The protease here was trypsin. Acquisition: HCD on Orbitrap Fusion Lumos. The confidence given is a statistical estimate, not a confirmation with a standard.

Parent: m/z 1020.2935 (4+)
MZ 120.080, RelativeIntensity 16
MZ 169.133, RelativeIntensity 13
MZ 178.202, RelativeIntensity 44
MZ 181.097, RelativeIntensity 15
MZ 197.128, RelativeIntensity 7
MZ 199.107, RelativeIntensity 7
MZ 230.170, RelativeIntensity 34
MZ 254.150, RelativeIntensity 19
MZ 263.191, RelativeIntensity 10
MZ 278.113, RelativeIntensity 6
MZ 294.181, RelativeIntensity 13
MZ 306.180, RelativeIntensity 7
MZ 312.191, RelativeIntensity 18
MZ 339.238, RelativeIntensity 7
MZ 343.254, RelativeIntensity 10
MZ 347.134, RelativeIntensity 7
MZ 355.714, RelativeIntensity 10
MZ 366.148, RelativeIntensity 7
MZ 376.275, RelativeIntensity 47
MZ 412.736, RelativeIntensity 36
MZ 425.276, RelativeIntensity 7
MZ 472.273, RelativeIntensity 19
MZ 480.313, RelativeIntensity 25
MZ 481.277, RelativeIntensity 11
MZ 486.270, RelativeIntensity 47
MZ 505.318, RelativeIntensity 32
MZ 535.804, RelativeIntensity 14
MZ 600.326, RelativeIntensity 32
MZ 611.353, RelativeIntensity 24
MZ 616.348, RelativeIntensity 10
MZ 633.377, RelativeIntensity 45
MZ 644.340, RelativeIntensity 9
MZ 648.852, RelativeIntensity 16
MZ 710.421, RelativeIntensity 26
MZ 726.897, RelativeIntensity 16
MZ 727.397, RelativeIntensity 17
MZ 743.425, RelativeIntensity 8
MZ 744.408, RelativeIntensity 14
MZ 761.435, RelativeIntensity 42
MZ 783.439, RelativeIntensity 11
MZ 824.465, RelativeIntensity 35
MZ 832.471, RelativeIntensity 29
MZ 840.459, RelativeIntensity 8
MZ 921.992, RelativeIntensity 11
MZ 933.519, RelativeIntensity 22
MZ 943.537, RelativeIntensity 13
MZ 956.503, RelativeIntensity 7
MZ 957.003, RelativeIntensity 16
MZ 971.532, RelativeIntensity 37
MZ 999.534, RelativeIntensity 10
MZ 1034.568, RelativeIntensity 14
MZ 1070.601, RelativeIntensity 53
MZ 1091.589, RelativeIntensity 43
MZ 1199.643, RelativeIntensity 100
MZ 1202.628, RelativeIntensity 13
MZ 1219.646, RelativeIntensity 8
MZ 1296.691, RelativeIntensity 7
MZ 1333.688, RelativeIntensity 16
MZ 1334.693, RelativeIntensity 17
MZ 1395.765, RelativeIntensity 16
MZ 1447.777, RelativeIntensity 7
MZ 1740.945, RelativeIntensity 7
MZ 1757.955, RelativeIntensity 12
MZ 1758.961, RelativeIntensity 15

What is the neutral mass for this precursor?
Taking the proton mass 1.00728 off the m/z and then multiplying by 4 gives 4077.145 Da.

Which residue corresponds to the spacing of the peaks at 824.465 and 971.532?
Taking the difference yields 147.067, in agreement with phenylalanine (F), residue mass 147.068.

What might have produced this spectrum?
(tmt)-LHMVNFVEPVGLNYSMFIPTLLNQGTTAQQEK(tmt) (confidence 99%)

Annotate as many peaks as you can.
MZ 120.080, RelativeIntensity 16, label F immonium
MZ 169.133, RelativeIntensity 13, label int PV-CO
MZ 178.202, RelativeIntensity 44, label ?
MZ 181.097, RelativeIntensity 15, label int PT-H2O
MZ 197.128, RelativeIntensity 7, label int PV
MZ 199.107, RelativeIntensity 7, label int PT
MZ 230.170, RelativeIntensity 34, label tag ion
MZ 254.150, RelativeIntensity 19, label int PVG
MZ 263.191, RelativeIntensity 10, label ?
MZ 278.113, RelativeIntensity 6, label int NY
MZ 294.181, RelativeIntensity 13, label int IPT-H2O
MZ 306.180, RelativeIntensity 7, label b3^2
MZ 312.191, RelativeIntensity 18, label int IPT
MZ 339.238, RelativeIntensity 7, label ?
MZ 343.254, RelativeIntensity 10, label b1
MZ 347.134, RelativeIntensity 7, label ?
MZ 355.714, RelativeIntensity 10, label b4^2
MZ 366.148, RelativeIntensity 7, label int SMF
MZ 376.275, RelativeIntensity 47, label y1
MZ 412.736, RelativeIntensity 36, label b5^2
MZ 425.276, RelativeIntensity 7, label int IPTL
MZ 472.273, RelativeIntensity 19, label ?
MZ 480.313, RelativeIntensity 25, label b2
MZ 481.277, RelativeIntensity 11, label int PVGLN
MZ 486.270, RelativeIntensity 47, label b6^2
MZ 505.318, RelativeIntensity 32, label y2
MZ 535.804, RelativeIntensity 14, label b7^2
MZ 600.326, RelativeIntensity 32, label b8^2
MZ 611.353, RelativeIntensity 24, label b3
MZ 616.348, RelativeIntensity 10, label y3-NH3
MZ 633.377, RelativeIntensity 45, label y3
MZ 644.340, RelativeIntensity 9, label int PVGLNY
MZ 648.852, RelativeIntensity 16, label b9^2
MZ 710.421, RelativeIntensity 26, label b4
MZ 726.897, RelativeIntensity 16, label b11^2
MZ 727.397, RelativeIntensity 17, label b11^2 isotope
MZ 743.425, RelativeIntensity 8, label y4-H2O
MZ 744.408, RelativeIntensity 14, label y4-NH3
MZ 761.435, RelativeIntensity 42, label y4
MZ 783.439, RelativeIntensity 11, label b12^2
MZ 824.465, RelativeIntensity 35, label b5
MZ 832.471, RelativeIntensity 29, label y5
MZ 840.459, RelativeIntensity 8, label b13^2
MZ 921.992, RelativeIntensity 11, label b14^2
MZ 933.519, RelativeIntensity 22, label y6
MZ 943.537, RelativeIntensity 13, label a6
MZ 956.503, RelativeIntensity 7, label b15-H2O^2
MZ 957.003, RelativeIntensity 16, label b15-NH3^2
MZ 971.532, RelativeIntensity 37, label b6
MZ 999.534, RelativeIntensity 10, label ?
MZ 1034.568, RelativeIntensity 14, label y7
MZ 1070.601, RelativeIntensity 53, label b7
MZ 1091.589, RelativeIntensity 43, label y8
MZ 1199.643, RelativeIntensity 100, label b8
MZ 1202.628, RelativeIntensity 13, label y9-NH3
MZ 1219.646, RelativeIntensity 8, label y9
MZ 1296.691, RelativeIntensity 7, label b9
MZ 1333.688, RelativeIntensity 16, label y10
MZ 1334.693, RelativeIntensity 17, label y10 isotope
MZ 1395.765, RelativeIntensity 16, label b10
MZ 1447.777, RelativeIntensity 7, label ?
MZ 1740.945, RelativeIntensity 7, label y14-NH3
MZ 1757.955, RelativeIntensity 12, label y14
MZ 1758.961, RelativeIntensity 15, label y14 isotope

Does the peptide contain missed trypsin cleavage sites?
Count: 0.

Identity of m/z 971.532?
m/z 971.532: b6, the first 6 residues (LHMVNF), charge 1+.

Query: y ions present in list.
y1, y2, y3, y4, y5, y6, y7, y8, y9, y10 and y14.

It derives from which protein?
Peroxisomal acyl-coenzyme A oxidase 1 (Acox1, Q9R0H0), residues 91 to 122.